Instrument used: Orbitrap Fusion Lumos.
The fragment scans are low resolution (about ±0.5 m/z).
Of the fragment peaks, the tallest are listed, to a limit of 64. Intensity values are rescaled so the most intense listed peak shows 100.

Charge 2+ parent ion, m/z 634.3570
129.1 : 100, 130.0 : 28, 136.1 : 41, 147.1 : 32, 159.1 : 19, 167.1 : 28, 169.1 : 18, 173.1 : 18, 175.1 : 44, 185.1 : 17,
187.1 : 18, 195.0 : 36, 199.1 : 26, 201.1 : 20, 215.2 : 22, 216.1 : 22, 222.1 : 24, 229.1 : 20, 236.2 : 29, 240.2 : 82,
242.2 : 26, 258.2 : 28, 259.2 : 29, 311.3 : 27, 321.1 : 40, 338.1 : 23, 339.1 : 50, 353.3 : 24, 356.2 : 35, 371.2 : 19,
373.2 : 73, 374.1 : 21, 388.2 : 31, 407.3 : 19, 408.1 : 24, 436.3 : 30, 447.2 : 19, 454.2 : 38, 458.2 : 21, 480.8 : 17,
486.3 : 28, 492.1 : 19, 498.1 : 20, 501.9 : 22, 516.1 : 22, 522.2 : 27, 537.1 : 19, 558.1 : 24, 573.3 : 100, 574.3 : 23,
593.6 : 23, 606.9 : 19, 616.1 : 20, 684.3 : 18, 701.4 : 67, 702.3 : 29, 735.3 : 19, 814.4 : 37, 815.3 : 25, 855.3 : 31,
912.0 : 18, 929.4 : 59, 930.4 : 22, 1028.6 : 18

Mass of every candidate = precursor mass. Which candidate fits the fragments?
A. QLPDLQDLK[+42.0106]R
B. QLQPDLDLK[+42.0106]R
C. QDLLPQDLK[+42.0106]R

A, namely QLPDLQDLK[+42.0106]R. How many b and y ions match? 10 for A, 4 for B and 5 for C.

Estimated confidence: 0.99
Marked peaks: [(175.1, "y1"), (458.2, "y3"), (573.3, "y4"), (701.4, "y5"), (814.4, "y6"), (929.4, "y7"), (242.2, "b2"), (339.1, "b3"), (454.2, "b4"), (321.1, "b3-H2O"), (574.3, "y4 isotope"), (702.3, "y5 isotope"), (815.3, "y6 isotope"), (930.4, "y7 isotope")]